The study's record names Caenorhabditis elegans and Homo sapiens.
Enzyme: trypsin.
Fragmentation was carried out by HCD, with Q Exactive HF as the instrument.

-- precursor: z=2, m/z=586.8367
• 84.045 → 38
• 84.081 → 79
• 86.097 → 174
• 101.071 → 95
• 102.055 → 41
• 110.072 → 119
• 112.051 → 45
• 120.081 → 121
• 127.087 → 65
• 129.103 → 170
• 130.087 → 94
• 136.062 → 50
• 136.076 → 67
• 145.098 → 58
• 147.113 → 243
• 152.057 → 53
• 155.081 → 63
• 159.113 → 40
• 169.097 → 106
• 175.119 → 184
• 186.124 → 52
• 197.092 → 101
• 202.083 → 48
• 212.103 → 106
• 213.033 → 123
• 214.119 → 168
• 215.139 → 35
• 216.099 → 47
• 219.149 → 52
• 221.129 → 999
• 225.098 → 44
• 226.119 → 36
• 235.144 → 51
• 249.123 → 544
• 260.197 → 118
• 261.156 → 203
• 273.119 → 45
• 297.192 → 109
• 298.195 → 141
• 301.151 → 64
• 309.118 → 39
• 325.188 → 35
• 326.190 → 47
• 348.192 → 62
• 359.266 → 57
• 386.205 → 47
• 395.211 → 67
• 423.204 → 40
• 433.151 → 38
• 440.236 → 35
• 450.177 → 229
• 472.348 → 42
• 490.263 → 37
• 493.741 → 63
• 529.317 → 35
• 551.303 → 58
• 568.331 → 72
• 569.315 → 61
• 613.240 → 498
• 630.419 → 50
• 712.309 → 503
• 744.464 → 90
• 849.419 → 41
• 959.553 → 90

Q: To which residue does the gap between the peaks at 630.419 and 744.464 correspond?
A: Taking the difference yields 114.045, in agreement with asparagine (N), residue mass 114.043.

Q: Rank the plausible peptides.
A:
1. VNSQNSALVIK (confidence 99%)

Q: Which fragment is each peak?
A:
mz,ion
84.045,imm. Q-NH3
84.081,imm. K-NH3
86.097,imm. L/I
101.071,imm. Q
129.103,y1-H2O
130.087,y1-NH3
147.113,y1
186.124,a2
197.092,b2-NH3
214.119,b2
260.197,y2
301.151,b3
359.266,y3
472.348,y4
630.419,y6
744.464,y7
959.553,y9

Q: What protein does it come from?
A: ABC transporter ced-7 (ced-7, P34358, Caenorhabditis elegans), residues 1372 to 1382.

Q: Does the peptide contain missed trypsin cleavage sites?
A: Count: 0.

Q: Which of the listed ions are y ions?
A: y1, y2, y3, y4, y6, y7 and y9.

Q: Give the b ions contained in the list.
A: b2 and b3.